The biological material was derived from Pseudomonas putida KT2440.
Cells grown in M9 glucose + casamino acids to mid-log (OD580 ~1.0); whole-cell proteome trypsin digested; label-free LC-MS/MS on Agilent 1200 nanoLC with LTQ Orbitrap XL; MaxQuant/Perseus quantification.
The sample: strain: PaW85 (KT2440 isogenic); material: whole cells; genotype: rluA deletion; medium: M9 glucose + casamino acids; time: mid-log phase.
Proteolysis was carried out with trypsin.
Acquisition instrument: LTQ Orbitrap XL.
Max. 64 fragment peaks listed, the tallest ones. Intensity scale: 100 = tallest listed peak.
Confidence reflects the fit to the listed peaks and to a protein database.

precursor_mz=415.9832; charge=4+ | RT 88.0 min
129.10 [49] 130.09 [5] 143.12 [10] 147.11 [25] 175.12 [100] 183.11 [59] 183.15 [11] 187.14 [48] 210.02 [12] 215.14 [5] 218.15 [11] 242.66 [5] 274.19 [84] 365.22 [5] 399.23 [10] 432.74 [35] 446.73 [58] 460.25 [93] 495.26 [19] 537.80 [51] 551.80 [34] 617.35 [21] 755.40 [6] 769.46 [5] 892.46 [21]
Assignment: LRELQDHPLVGEVR
P(correct): 99%
PTMs: none; Mass error: -1.2 ppm; Share of listed intensity explained: 55%; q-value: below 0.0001; From protein: Polyamine:pyruvate transaminase (spuC-II, Q88CJ8); Position in protein: 361-374; Taxon: Pseudomonas putida; Observed mass: 1659.904 Da; Order not fixed by the main ion series: L1-E3, L4-D6, G11-E12
Fragment annotation: [(175.12, "y1"), (274.19, "y2"), (460.25, "y4"), (769.46, "y7"), (399.23, "b3"), (755.40, "b6"), (892.46, "b7"), (446.73, "b7++"), (495.26, "b8++"), (551.80, "b9++")]